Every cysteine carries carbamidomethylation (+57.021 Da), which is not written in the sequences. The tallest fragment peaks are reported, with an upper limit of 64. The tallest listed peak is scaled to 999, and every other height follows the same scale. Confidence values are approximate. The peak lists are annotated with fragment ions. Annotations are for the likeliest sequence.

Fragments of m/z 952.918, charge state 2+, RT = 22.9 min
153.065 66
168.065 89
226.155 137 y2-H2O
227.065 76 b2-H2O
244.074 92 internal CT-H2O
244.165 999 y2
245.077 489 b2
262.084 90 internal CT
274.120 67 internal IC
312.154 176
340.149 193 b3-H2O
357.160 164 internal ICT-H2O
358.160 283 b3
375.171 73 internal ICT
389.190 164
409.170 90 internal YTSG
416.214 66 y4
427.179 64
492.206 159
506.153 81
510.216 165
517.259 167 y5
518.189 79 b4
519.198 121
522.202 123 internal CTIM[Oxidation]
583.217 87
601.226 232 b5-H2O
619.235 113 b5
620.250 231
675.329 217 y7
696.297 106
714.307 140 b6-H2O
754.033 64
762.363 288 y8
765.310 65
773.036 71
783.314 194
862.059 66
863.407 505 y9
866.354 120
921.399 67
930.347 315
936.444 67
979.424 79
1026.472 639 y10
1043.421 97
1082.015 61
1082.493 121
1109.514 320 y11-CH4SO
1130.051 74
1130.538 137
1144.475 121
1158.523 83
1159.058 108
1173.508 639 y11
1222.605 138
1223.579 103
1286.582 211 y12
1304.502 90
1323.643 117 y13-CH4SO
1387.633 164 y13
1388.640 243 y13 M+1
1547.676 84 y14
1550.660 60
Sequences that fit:
1. EDICTIM[Oxidation]YTSGTTGDPK (firm)
Modified residues: oxidation on M7 | Calculated monoisotopic mass: 1903.8179 Da | Explained intensity: 65% | Bond coverage: 12 of 16 | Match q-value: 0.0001 | Precursor neutral mass: 1903.821 Da

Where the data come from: The material is from Nicotiana benthamiana. The sample: material: leaf; treatment: biotin labelling; extract: streptavidin enrichment of biotinylated proteins. Enzyme: trypsin. Spectra from Q Exactive, fragmentation method HCD.